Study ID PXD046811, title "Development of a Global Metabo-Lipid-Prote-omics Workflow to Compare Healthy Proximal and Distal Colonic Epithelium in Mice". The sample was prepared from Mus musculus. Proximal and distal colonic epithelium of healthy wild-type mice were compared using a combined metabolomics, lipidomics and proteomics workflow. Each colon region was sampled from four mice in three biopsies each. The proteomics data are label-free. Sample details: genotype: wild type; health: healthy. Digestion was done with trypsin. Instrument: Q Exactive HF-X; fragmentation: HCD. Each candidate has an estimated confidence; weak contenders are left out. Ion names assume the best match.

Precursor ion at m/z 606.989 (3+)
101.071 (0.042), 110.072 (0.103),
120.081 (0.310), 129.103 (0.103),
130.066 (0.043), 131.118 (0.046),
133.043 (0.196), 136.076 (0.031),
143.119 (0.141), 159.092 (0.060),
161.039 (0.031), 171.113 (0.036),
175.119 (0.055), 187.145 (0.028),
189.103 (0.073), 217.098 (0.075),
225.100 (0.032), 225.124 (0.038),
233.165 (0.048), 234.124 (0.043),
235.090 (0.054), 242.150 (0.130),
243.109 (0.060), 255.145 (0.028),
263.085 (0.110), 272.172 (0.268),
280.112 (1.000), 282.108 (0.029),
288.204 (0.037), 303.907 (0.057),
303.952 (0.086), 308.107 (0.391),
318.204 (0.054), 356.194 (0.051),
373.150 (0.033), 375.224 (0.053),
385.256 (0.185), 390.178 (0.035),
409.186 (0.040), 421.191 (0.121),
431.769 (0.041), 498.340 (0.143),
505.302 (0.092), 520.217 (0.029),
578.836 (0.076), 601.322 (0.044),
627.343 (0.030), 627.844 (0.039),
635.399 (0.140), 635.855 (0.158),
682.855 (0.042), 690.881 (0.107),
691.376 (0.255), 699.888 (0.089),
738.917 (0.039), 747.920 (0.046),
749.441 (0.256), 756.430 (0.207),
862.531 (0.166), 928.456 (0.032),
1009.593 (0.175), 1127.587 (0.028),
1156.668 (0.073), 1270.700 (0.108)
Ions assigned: 175.119 = y1 +R | 272.172 = y2 +P | 385.256 = y3 +L | 498.340 = y4 +L | 635.399 = y5 +H | 318.204 = y5^2+ | 749.441 = y6 +N | 375.224 = y6^2+ | 862.531 = y7 +I | 431.769 = y7^2+ | 1009.593 = y8 +F | 505.302 = y8^2+ | 1156.668 = y9 +F | 578.836 = y9^2+ | 1270.700 = y10 +N | 635.855 = y10^2+ | 699.888 = y11^2+ +Q | 756.430 = y12^2+ +L | 308.107 = b2 +C[Carbamidomethyl]F | 421.191 = b3 +L | 255.145 = y2-NH3 | 627.343 = y10-NH3^2+ | 691.376 = y11-NH3^2+ | 747.920 = y12-NH3^2+ | 133.043 = a1 | 280.112 = a2 | 242.150 = int. LQ | 243.109 = int. QN | 356.194 = int. LQN | 390.178 = int. QNF | 409.186 = int. NFF | 101.071 = immonium Q | 110.072 = immonium H | 120.081 = immonium F | 627.844 = y10-NH3^2+ M+1
Proposed sequence: C[Carbamidomethyl]FLQNFFINHLLPR
Match confidence: 99%
Mods: carbamidomethylation on C1
Elemental formula: C86H127N23O19S
Intensity explained: 77%
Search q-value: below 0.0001
Observed mass: 1817.945 Da
Stretches of unproven order: C1-F2